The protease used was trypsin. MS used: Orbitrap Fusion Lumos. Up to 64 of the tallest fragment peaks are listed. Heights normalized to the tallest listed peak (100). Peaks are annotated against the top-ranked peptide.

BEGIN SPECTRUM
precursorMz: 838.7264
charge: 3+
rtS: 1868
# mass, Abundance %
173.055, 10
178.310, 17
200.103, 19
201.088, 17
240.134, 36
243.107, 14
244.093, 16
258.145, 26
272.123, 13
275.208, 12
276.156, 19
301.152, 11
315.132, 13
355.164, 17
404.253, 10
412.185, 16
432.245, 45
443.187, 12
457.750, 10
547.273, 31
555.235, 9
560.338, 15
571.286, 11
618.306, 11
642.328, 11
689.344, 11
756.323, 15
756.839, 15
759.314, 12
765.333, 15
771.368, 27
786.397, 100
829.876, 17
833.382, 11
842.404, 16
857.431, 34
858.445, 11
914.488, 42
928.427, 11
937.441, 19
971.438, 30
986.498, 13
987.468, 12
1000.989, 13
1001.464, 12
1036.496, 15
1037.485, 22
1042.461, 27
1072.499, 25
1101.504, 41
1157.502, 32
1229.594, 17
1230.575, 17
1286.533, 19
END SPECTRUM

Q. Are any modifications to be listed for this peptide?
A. None to report.

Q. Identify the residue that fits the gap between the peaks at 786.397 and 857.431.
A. The two peaks differ by 71.034; this matches alanine (A), residue mass 71.037.

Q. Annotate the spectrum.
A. 276.16 y_2, 432.25 y_4, 547.27 y_5, 618.31 y_6, 689.34 y_7, 786.40 y_8, 857.43 y_9, 986.50 y_10, 1101.50 y_11, 1229.59 y_12, 301.15 b_3, 571.29 b_6, 642.33 b_7, 771.37 b_8, 842.40 b_9, 971.44 b_10, 1042.46 b_11, 258.15 y_2-H2O, 928.43 y_18-NH3++, 355.16 b_4-NH3, 756.32 b_15-NH3++, 173.06 int. GD, 200.10 int. AQ, 201.09 int. AE, 240.13 int. APA, 244.09 int. NE, 272.12 int. AAE, 315.13 int. DAQ, 412.19 int. PAADG

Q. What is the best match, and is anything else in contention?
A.
- KGDAQAAEAEANEKDEAPAADGVEK | 99%

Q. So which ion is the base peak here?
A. The peak at m/z 786.397 is assigned to y_8, which represents the last 8 residues (PAADGVEK), charge 1+.